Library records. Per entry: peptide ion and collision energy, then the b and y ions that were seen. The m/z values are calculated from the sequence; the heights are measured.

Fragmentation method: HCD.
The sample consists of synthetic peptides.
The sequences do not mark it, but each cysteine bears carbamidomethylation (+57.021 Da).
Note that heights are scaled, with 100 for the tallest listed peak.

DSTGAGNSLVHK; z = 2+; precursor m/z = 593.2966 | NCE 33
147.113	18	y1
203.066	20	b2
284.172	73	y2
304.114	2	b3
361.135	9	b4
377.714	8	y7(2+)
383.240	22	y3
413.233	13	y8(2+)
432.173	9	b5
441.743	28	y9(2+)
489.194	2	b6
492.267	40	y10(2+)
496.324	9	y4
535.783	9	y11(2+)
583.356	17	y5
603.237	1	b7
690.269	2	b8
697.399	15	y6
754.421	100	y7
803.353	2	b9
825.458	40	y8
882.479	95	y9
902.421	1	b10
983.527	23	y10
1039.480	3	b11

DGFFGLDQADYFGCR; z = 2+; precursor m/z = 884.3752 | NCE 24
173.056	1	b2
175.119	7	y1
320.124	83	b3
335.150	7	y2
392.171	46	y3
467.193	17	b4
508.716	1	y8(2+)
524.214	27	b5
539.240	42	y4
566.230	2	y9(2+)
622.772	3	y10(2+)
637.298	29	b6
651.283	5	y11(2+)
702.303	37	y5
724.817	80	y12(2+)
752.325	12	b7
798.351	15	y13(2+)
817.330	53	y6
826.862	2	y14(2+)
880.384	10	b8
888.367	58	y7
951.421	11	b9
1016.425	42	y8
1066.448	6	b10
1131.452	100	y9
1229.511	6	b11
1244.536	22	y10
1301.558	77	y11
1376.579	4	b12
1448.626	14	y12

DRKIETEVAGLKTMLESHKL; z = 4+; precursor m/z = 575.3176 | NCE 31
132.102	14	y1
260.197	37	y2
272.135	6	b2
321.682	11	b5(2+)
363.711	7	y6(2+)
372.206	15	b6(2+)
397.256	9	y3
400.230	4	b3
429.231	5	y7(2+)
436.727	37	b7(2+)
443.252	3	y12(3+)
447.589	4	b12(3+)
476.274	5	y13(3+)
479.755	27	y8(2+)
481.272	23	b13(3+)
484.288	24	y4
486.261	41	b8(2+)
519.289	10	y14(3+)
521.780	17	b9(2+)
524.952	5	b14(3+)
543.802	13	y9(2+)
550.291	20	b10(2+)
562.647	7	b15(3+)
600.344	5	y10(2+)
606.833	27	b11(2+)
613.330	35	y5
628.855	41	y11(2+)
642.357	17	b5
664.374	100	y12(2+)
670.880	26	b12(2+)
680.358	9	b18(3+)
713.908	43	y13(2+)
721.404	10	b13(2+)
723.056	11	b19(3+)
726.414	31	y6
743.405	6	b6
778.429	22	y14(2+)
786.924	9	b14(2+)
828.953	13	y15(2+)
843.466	5	b15(2+)
857.455	20	y7
872.447	13	b7
907.988	4	b16(2+)
951.504	7	b17(2+)
958.503	20	y8
1212.658	8	b11

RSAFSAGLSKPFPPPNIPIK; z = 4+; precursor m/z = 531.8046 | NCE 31
147.113	54	y1
260.197	9	y2
315.178	18	b3
339.172	5	b7(2+)
341.218	6	y6(2+)
357.250	54	y3
389.745	18	y7(2+)
438.271	24	y8(2+)
462.246	36	b4
470.334	7	y4
483.294	9	y13(3+)
514.281	21	b15(3+)
549.278	39	b5
551.804	14	b11(2+)
552.295	15	b16(3+)
584.377	9	y5
620.315	21	b6
625.338	95	b12(2+)
673.864	12	b13(2+)
677.337	34	b7
681.429	100	y6
752.948	28	y14(2+)
778.482	67	y7
788.466	13	y15(2+)
790.421	20	b8
827.939	7	b16(2+)
875.535	19	y8
877.453	18	b9
1022.603	12	y9
1119.656	15	y10

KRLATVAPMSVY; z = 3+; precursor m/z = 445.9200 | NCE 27
182.081	100	y1
281.150	4	y2
370.742	5	b7(2+)
419.269	11	b8(2+)
484.789	7	b9(2+)
528.305	22	b10(2+)
577.839	7	b11(2+)
669.441	5	b6
740.478	28	b7
837.531	1	b8
968.571	1	b9
1055.603	3	b10

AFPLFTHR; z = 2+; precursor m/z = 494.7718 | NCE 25
175.119	1	y1
219.113	6	b2
280.651	1	y4(2+)
312.178	1	y2
316.166	1	b3
337.193	1	y5(2+)
385.719	100	y6(2+)
413.226	2	y3
429.250	1	b4
459.253	3	y7(2+)
560.294	11	y4
576.318	1	b5
673.378	4	y5
677.366	1	b6
770.431	21	y6
814.425	1	b7
917.499	1	y7

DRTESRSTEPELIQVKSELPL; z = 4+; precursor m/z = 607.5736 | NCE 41
132.102	12	y1
229.155	100	y2
373.183	4	b3
502.226	6	b4
531.744	22	b9(2+)
580.271	3	b10(2+)
644.792	74	b11(2+)
653.004	8	b17(3+)
696.019	3	b18(3+)
701.334	45	b12(2+)
719.386	3	y19(3+)
757.876	30	b13(2+)
821.905	66	b14(2+)
871.439	17	b15(2+)
935.487	4	b16(2+)
1062.481	3	b9

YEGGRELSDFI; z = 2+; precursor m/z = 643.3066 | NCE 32
132.102	17	y1
279.170	16	y2
293.113	15	b2
350.135	3	b3
504.225	5	b9(2+)
563.257	3	b5
692.300	5	b6
805.384	6	b7
879.457	1	y7
892.416	6	b8
936.479	3	y8
993.500	40	y9
1007.443	100	b9
1122.543	10	y10
1154.511	15	b10

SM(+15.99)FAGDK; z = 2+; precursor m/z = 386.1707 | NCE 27
147.113	47	y1
235.075	29	b2
262.140	7	y2
319.161	27	y3
342.655	5	y6(2+)
382.143	5	b3
390.198	30	y4
537.267	100	y5
684.302	6	y6

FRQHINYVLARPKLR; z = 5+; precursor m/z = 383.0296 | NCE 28
144.605	1	y2(2+)
175.119	6	y1
247.501	1	y6(3+)
257.179	1	y4(2+)
266.145	1	b6(3+)
285.151	3	b4(2+)
285.196	2	y7(3+)
288.203	1	y2
304.177	1	b2
335.230	1	y5(2+)
341.693	6	b5(2+)
370.748	30	y6(2+)
372.573	1	y9(3+)
398.714	58	b6(2+)
416.298	1	y3
427.290	100	y7(2+)
476.824	5	y8(2+)
480.246	22	b7(2+)
513.351	4	y4
529.780	1	b8(2+)
558.356	1	y9(2+)
569.294	5	b4
586.322	1	b9(2+)
615.378	1	y10(2+)
682.378	1	b5
796.421	1	b6
959.485	1	b7